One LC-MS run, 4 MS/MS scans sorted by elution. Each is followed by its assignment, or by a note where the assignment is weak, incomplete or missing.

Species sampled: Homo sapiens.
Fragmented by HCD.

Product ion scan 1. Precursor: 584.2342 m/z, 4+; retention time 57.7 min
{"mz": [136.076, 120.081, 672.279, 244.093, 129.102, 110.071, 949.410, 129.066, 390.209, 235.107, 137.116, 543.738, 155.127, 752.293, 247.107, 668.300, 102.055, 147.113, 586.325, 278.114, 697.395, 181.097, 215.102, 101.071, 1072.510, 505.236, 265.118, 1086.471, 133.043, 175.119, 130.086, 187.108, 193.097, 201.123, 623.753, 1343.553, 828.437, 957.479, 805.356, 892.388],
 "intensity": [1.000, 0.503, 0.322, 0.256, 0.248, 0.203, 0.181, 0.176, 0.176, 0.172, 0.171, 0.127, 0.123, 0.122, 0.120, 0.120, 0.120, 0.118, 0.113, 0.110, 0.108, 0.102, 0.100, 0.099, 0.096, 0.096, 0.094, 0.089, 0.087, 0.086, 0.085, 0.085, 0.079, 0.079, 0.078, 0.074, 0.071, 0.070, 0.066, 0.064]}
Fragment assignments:
175.12: y1 +R
390.21: y4 +ASG
505.24: y5 +D
668.30: y6 +Y
805.36: y7 +H
892.39: y8 +S
949.41: y9 +G
1086.47: y10 +H
543.74: y10^2+
623.75: y11^2+ +C[+57.0215]
1343.55: y12 +P
672.28: y12^2+
752.29: y13^2+ +C[+57.0215]
129.07: b2 +AG
244.09: b3 +D
101.07: a2
278.11: int(GGY)
110.07: imm. H
120.08: imm. F
133.04: imm. C(cam)
136.08: imm. Y
Best match: AGDFGGYYC[+57.0215]PC[+57.0215]HGSHYDASGR
Assignment confidence: very high

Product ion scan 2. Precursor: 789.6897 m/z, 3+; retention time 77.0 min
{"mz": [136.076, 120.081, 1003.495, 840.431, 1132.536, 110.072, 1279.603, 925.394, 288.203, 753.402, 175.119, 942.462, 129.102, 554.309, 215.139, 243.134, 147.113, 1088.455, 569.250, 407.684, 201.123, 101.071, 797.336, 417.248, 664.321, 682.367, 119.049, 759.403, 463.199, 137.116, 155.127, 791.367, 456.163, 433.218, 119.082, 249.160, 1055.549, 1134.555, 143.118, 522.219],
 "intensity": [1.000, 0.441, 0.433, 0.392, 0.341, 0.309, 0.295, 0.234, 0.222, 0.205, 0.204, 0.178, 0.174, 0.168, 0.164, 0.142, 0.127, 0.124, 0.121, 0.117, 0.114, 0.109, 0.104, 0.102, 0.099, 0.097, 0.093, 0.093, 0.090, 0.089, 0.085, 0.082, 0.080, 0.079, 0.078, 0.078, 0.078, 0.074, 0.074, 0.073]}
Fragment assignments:
175.12: y1 +R
288.20: y2 +I
417.25: y3 +E
554.31: y4 +H
682.37: y5 +Q
753.40: y6 +A
840.43: y7 +S
1003.50: y8 +Y
1132.54: y9 +E
1279.60: y10 +F
456.16: b4
569.25: b5 +L
797.34: b8 +GGN
925.39: b9 +Q
463.20: b9^2+
1088.46: b10 +Y
215.14: int(EI-CO)
243.13: int(EI)
101.07: imm. Q
110.07: imm. H
120.08: imm. F
136.08: imm. Y
Best match: TC[+57.0215]HGLGGNQYFEYSAQHEIR
Assignment confidence: very high

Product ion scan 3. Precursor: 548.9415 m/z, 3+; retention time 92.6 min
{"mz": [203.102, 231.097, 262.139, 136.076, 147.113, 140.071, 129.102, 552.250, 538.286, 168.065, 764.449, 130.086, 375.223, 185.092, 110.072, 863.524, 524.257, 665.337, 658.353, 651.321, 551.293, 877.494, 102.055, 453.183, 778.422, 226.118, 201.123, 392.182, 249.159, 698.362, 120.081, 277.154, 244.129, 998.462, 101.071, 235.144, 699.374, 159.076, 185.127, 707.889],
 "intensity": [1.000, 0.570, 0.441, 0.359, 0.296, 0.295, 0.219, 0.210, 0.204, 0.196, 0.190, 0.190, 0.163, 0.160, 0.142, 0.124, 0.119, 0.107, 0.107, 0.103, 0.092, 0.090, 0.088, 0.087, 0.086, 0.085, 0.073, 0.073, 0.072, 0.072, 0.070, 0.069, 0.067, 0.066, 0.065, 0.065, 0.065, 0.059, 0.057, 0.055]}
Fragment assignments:
231.10: b2 +TE
203.10: a2
392.18: int(YVE)
453.18: int(SNNH)
101.07: imm. Q
102.06: imm. E
110.07: imm. H
136.08: imm. Y
Best match: TEVSNNHVLIYVEQ
Assignment confidence: low
Not ruled out: DRLQGM[+15.9949]APAAGADLDK - very low
The evidence is split between these peptides.

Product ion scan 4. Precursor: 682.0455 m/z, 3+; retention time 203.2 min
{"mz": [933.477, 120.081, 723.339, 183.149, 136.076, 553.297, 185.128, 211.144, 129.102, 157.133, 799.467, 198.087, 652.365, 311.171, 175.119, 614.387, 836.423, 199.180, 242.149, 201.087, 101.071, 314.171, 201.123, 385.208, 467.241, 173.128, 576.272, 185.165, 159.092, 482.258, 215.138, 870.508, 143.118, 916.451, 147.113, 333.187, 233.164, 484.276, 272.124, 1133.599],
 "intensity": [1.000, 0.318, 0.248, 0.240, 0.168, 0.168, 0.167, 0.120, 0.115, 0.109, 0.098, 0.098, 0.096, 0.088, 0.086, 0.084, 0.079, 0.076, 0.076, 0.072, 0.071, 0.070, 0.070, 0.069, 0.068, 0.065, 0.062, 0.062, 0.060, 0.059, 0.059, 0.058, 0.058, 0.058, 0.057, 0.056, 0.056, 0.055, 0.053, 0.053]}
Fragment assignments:
175.12: y1 +R
333.19: y3 +TG
576.27: y5 +NE
723.34: y6 +F
836.42: y7 +I
933.48: y8 +P
467.24: y8^2+
1133.60: y10 +SI
185.13: b2 +LA
314.17: b3 +E
385.21: b4 +A
484.28: b5 +V
916.45: y8-NH3
553.30: b6-H2O
652.37: b7-H2O
157.13: a2
173.13: int(SI-CO)
183.15: int(IP-CO)
201.09: int(AE)
201.12: int(SI)
211.14: int(IP)
242.15: int(IQ)
272.12: int(AEA)
101.07: imm. Q
120.08: imm. F
Best match: LAEAVSVIQSIPIFNETGR
Assignment confidence: very high